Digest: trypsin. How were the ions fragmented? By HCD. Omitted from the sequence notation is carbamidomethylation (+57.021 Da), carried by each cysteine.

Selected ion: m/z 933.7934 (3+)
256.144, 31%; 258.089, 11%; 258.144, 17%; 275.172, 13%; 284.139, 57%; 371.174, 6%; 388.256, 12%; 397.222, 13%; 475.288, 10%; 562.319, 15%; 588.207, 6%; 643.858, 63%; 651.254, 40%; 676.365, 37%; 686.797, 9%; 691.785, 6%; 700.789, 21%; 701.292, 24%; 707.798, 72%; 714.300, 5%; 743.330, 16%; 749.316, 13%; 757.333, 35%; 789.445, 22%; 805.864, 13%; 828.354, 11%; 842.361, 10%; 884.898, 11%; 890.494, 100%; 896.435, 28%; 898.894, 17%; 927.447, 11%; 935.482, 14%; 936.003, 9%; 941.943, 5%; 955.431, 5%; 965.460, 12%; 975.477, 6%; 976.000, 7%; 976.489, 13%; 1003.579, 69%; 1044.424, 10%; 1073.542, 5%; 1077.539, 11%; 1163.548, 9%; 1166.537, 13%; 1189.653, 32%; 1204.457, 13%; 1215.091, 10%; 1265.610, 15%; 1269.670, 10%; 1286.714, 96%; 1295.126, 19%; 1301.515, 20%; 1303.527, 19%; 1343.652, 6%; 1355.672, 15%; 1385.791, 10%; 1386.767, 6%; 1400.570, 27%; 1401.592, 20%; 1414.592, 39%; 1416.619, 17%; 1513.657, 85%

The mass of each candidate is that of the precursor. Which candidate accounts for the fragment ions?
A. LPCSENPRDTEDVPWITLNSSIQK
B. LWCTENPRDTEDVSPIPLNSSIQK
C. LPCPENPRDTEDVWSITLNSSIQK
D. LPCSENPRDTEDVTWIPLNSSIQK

Answer A: LPCSENPRDTEDVPWITLNSSIQK. b and y ion matches: 22 for A, 7 for B, 14 for C and 18 for D.

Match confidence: 0.99
Labelled peaks: 256.144 -> int. PW-CO, 258.089 -> int. PC, 258.144 -> y2-NH3, 275.172 -> y2, 284.139 -> int. PW, 371.174 -> b3, 388.256 -> y3, 397.222 -> int. PWI, 475.288 -> y4, 562.319 -> y5, 588.207 -> int. PCSEN, 643.858 -> y11++, 676.365 -> y6, 701.292 -> b6, 707.798 -> b12++, 714.300 -> int. PRDTED, 757.333 -> b13++, 789.445 -> y7, 805.864 -> b14++, 890.494 -> y8, 898.894 -> b15++, 1003.579 -> y9, 1189.653 -> y10, 1215.091 -> y21++, 1286.714 -> y11, 1295.126 -> y22++, 1343.652 -> y23++, 1414.592 -> b12, 1513.657 -> b13